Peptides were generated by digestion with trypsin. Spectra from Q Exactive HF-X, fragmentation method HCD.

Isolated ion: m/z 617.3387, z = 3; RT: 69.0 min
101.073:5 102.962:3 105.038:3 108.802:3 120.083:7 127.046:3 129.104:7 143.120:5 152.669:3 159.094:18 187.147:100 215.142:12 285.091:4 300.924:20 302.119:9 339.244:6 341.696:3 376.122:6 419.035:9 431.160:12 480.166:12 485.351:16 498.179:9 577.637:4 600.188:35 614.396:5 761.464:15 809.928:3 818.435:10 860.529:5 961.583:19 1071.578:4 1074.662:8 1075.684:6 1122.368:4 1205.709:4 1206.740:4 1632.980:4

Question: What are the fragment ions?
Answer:
* 485.351 = y4
* 614.396 = y5 +E
* 761.464 = y6 +F
* 860.529 = y7 +V
* 961.583 = y8 +T
* 1074.662 = y9 +L
* 1205.709 = y10 +M
* 818.435 = y13(2+) +WDE
* 215.142 = b2 +TI
* 129.104 = y1-H2O
* 809.928 = y13-NH3(2+)
* 187.147 = a2
* 302.119 = int WD
* 339.244 = int PLK
* 376.122 = int DEM
* 431.160 = int WDE
* 120.083 = imm. F
* 159.094 = imm. W

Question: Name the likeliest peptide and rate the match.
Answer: TIWDEMLTVFEPLKK
Estimated confidence: 0.99